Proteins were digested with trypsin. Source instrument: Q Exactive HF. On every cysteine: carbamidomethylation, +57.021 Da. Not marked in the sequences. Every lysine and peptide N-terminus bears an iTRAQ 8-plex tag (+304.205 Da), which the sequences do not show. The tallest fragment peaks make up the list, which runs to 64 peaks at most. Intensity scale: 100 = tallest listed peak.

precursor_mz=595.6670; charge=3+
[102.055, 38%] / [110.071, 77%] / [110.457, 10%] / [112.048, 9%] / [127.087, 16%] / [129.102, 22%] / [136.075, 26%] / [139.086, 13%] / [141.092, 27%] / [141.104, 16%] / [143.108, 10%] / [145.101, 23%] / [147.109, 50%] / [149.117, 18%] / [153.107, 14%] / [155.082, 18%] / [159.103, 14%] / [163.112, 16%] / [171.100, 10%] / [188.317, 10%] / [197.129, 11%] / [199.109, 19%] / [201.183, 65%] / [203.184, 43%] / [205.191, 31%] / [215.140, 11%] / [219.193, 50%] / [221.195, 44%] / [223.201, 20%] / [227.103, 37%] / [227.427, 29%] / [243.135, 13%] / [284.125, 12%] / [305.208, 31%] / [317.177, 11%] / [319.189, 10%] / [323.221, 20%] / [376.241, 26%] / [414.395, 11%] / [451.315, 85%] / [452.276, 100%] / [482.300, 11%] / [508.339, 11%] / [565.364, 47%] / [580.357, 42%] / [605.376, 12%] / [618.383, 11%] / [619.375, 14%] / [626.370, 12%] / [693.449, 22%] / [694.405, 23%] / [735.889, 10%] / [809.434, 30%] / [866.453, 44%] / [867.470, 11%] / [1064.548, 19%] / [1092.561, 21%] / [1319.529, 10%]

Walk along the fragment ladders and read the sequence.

Given a precursor m/z of 595.6670 and a charge of 3+, the neutral mass equals 1783.979 Da.

y ladder as read from the C-terminus, with water plus a proton (19.018) as the base:
y1 451.315: +432.297 = K(+304.21)
y2 580.357: +129.042 = E
y3 693.449: +113.092 = L/I
Intact peptide (MH+) less the final y ion: 1091.54 = an unread stretch

From the N-terminus, the b series, with one proton (1.007) as its origin:
b1 452.276: +451.269 = F with the terminal +304.21
b2 565.364: +113.088 = L/I
b3 694.405: +129.041 = E
b4 809.434: +115.029 = D
b5 866.453: +57.019 = G
b7 1092.561: +226.108 = maybe E + P; order not shown
Going from the last b ion to the whole peptide (MH+ minus water): 674.41 = an unread stretch

From these steps alone: FLEDG<226.108>LEK. Any L could be I.

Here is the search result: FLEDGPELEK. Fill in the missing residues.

PE weighs 226.095, for the gap of 226.108.
Whole peptide: calculated 1783.982 Da, measured 1783.979.

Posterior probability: 99%
What each peak is: 451.32 = y1 | 580.36 = y2 | 693.45 = y3 | 452.28 = b1 | 565.36 = b2 | 694.41 = b3 | 809.43 = b4 | 866.45 = b5 | 1092.56 = b7 | 1064.55 = a7 | 284.13 = internal-GPE | 102.06 = imm E